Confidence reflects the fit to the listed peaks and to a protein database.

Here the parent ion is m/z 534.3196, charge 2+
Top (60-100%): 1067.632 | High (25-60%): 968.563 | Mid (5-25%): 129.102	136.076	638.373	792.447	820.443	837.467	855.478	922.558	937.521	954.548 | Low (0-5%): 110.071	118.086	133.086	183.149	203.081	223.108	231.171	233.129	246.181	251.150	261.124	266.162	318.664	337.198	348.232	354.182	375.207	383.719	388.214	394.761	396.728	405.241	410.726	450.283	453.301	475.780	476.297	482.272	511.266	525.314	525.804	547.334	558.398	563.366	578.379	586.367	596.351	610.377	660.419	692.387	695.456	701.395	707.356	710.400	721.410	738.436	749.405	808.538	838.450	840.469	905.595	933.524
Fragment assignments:
118.086: y1 +V
231.171: y2 +L
586.367: y5 +RQA
701.395: y6 +D
954.548: y8 +PR
482.272: b4
638.373: b5 +R
383.719: b6^2+ +Q
837.467: b7 +A
475.780: b8^2+ +L
840.469: y7-17
937.521: y8-17
233.129: b4-17^2+
749.405: b6-17
375.207: b6-17^2+
820.443: b7-17
410.726: b7-17^2+
933.524: b8-17
183.149: a2
610.377: a5
525.314: prec-18^2+
525.804: prec-17^2+
1067.632: prec
Interpretation: LPRDRQALV (near certain)
Elemental formula: C46H82N16O13; Calculated monoisotopic mass: 1066.6247 Da; Error: -0.1 ppm; Intensity explained: 51%; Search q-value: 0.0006; Species: Homo sapiens; Residues whose order the peaks leave open: P2-R3
Looks chimeric with: YPLHKAIKV, 2+, precursor 534.83. Ions: y2 246.181, b2 261.124, b4 511.266, y5 558.398, y6 695.456, b6 710.400, y7 808.538, y8 905.595

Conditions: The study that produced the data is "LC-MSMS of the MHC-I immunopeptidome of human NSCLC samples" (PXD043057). The sample is from Homo sapiens. The sample: material: lung tumor tissue; clinical group: non-small cell lung carcinoma; extract: MHC class I immunoprecipitation (W6/32), eluted peptides. These are peptides measured without any protease digest. Mass spectrometer used: orbitrap.